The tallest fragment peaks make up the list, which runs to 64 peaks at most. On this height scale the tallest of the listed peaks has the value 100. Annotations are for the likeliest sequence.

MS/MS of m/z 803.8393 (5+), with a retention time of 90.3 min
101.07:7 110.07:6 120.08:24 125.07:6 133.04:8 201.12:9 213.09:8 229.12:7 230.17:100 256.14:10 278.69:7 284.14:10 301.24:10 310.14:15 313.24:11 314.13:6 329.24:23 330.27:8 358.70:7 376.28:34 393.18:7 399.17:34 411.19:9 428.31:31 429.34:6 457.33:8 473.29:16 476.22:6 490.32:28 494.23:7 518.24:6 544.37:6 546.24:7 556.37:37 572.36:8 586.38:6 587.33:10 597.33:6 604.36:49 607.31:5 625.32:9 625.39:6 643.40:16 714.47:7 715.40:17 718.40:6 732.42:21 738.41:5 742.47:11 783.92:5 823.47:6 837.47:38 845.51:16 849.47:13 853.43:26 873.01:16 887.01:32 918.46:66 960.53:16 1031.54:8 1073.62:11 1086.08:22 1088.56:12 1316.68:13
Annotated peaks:
101.07,immonium Q
120.08,immonium F
133.04,immonium C(cam)
201.12,internal-DL-CO
213.09,internal-PD
229.12,internal-DL
230.17,intact tag
256.14,internal-PW-CO
284.14,internal-PW
301.24,a1
310.14,internal-PPD
314.13,internal-PDT
329.24,b1
376.28,y1
399.17,internal-PWD
411.19,internal-PPDT
428.31,b2
429.34,internal-K(tmt)V-CO
457.33,internal-K(tmt)V
473.29,y2-NH3
490.32,y2
546.24,internal-PWDF
556.37,b3
572.36,internal-DK(tmt)V
586.38,internal-LDK(tmt)
587.33,y3-NH3
604.36,y3
625.32,internal-PPDTTL
643.40,internal-GLDK(tmt)
715.40,y4-NH3
732.42,y4
837.47,b11++
845.51,y5
849.47,y13++
887.01,b12++
918.46,b6
960.53,y6
1031.54,b7
1073.62,y7
1086.08,b15++
1088.56,b8
1316.68,b10
Peptide: (tmt)-VVQC(cam)SDLGLDK(tmt)VPWDFPPDTTLLDLQNNK(tmt)
Confidence: fairly confident
Modified residues: a TMT 6/10/11-plex tag on the N-terminus, carbamidomethylation on C4, a TMT 6/10/11-plex tag on K11 and a TMT 6/10/11-plex tag on K29 | Molecular formula: C172[13C]12H291N40[15N]3O54S | Intensity explained: 83% | Backbone bonds with an ion: 18 of 28 | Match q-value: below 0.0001 | Taxon: Mus musculus | Measured neutral mass: 4014.160 Da

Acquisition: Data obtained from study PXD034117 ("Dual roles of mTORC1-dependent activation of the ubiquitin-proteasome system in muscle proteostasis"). Species: Mus musculus. Sample conditions: material: skeletal muscle. The enzyme used for digestion was trypsin. Data were collected on Q Exactive HF.